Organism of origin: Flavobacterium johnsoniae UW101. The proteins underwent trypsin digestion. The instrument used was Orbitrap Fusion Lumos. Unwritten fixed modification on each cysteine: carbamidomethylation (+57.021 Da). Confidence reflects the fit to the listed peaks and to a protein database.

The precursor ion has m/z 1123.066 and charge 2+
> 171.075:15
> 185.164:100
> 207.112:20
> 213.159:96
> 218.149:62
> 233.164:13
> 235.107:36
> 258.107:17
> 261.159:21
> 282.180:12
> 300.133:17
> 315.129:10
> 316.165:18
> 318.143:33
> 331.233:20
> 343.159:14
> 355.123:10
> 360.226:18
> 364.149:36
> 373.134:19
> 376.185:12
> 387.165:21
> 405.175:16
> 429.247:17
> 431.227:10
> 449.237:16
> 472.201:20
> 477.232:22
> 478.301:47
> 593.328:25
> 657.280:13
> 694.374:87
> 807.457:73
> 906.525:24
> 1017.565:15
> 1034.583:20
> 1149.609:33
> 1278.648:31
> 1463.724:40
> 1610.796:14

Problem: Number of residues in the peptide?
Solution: 20 residues.

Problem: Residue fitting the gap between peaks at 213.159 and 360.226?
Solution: Observed 147.067, residue mass 147.068, matched to phenylalanine (F).

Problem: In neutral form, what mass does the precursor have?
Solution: With 1.00728 as the proton mass, (m/z − 1.00728) × 2 = 2244.117 Da.

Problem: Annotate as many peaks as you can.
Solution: 218.15 is y(2)+ +AK | 331.23 is y(3)+ +I | 478.30 is y(4)+ +F | 593.33 is y(5)+ +D | 694.37 is y(6)+ +T | 807.46 is y(7)+ +I | 906.53 is y(8)+ +V | 1034.58 is y(9)+ +Q | 1149.61 is y(10)+ +D | 1278.65 is y(11)+ +E | 1463.72 is y(13)+ +GQ | 1610.80 is y(14)+ +F | 213.16 is b(2)+ +VI | 360.23 is b(3)+ +F | 1017.57 is y(9)-NH3+ | 429.25 is b(4)-H2O+ | 185.16 is a(2)+ | 207.11 is internal FS-CO | 233.16 is internal IF-CO | 235.11 is internal FS | 258.11 is internal QE | 261.16 is internal IF | 315.13 is internal GQE | 343.16 is internal DQV | 355.12 is internal QED-H2O | 364.15 is internal TDF | 373.13 is internal QED | 376.19 is internal DFI | 449.24 is internal IFST | 472.20 is internal EDQV | 477.23 is internal ITDF

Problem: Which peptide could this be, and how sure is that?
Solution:
* VIFSTSFGQEDQVITDFIAK	high